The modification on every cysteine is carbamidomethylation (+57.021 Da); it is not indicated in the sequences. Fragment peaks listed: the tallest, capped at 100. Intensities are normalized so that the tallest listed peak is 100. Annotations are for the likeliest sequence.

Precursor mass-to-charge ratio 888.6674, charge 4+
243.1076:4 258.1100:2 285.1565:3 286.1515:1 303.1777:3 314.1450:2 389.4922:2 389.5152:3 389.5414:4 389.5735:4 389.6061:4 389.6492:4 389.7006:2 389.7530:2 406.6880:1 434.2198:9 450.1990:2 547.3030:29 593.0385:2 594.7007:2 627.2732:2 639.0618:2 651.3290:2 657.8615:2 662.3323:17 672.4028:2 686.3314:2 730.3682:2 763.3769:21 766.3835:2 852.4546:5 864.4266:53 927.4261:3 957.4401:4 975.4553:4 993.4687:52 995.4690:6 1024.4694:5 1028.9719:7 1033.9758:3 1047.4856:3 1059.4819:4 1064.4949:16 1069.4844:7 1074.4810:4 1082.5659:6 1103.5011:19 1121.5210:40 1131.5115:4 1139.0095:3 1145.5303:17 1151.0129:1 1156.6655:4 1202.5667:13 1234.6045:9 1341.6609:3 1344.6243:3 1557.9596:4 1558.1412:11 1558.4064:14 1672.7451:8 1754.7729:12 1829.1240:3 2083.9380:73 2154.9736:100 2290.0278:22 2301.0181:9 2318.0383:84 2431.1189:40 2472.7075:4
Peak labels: 2154.9736 is b21; 2318.0383 is b22; 2083.9380 is b20; 864.4266 is y7; 993.4687 is y8; 2431.1189 is b23; 1121.5210 is y9; 547.3030 is y4; 763.3769 is y6; 662.3323 is y5; 2301.0181 is b22-17; 434.2198 is y3; 1234.6045 is y10; 975.4553 is y8-18; 243.1076 is internal-NQ; 303.1777 is y2; 927.4261 is b10-17; 285.1565 is b3; 258.1100 is internal-QE; 314.1450 is internal-NQA; 286.1515 is y2-17
Hits:
1. GLNQASTNASNGVNFIQVTEAYLQETTDIMQR and a calcium ion in place of two protons (+37.947 Da), position not fixed by the fragments, probability 40%
Precursor neutral mass: 3550.640 Da

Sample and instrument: Proteins were proteolysed with trypsin. The mass spectrometer was Q Exactive.